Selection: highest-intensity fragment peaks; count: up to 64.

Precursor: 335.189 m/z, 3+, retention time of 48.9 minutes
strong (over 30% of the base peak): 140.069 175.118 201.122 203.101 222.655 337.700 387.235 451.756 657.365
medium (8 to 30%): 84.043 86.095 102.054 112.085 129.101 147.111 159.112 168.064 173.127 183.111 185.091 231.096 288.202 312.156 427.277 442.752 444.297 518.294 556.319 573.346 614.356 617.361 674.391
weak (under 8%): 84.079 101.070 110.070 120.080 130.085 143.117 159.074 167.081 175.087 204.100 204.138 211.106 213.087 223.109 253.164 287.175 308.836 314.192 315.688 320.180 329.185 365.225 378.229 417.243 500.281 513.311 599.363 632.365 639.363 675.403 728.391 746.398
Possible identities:
#1 TEVTELRR: 99%
PTMs: none
Calculated monoisotopic mass: 1002.5458 Da
Bond coverage: 6 of 7
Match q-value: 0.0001
Precursor neutral mass: 1002.545 Da
Ions assigned: y_6++ (387.235), a_2 (203.101), y_1 (175.118), y_5++ (337.700), y_3++ (222.655), y_5-NH3 (657.365), VT internal (201.122), y_7++ (451.756), b_2 (231.096), VT-H2O internal (183.111), y_3-NH3 (427.277), y_4-NH3 (556.319), imm(E-H2O) (84.043), y_7-H2O++ (442.752), imm(L/I) (86.095), y_5 (674.391), imm(E) (102.054), imm(R-NH3) (112.085), VT-CO internal (173.127), y_4 (573.346), y_3 (444.297), b_3-H2O (312.156), b_2-H2O (213.087), y_6-H2O++ (378.229), y_4++ (287.175), TELR internal (500.281), y_2-NH3 (314.192), precursor-H2O+++ (329.185)

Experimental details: Yeast (Saccharomyces cerevisiae) strains expressing HA-tagged Tom40 or a Tom40-18 variant were compared with a pdr5-deletion strain carrying the empty p426-ADH vector, four replicates each. The design likely probes proteins associated with the mitochondrial outer membrane translocase Tom40. The sample: organism: Saccharomyces cerevisiae. Cleavage enzyme: trypsin. Fragmentation = HCD.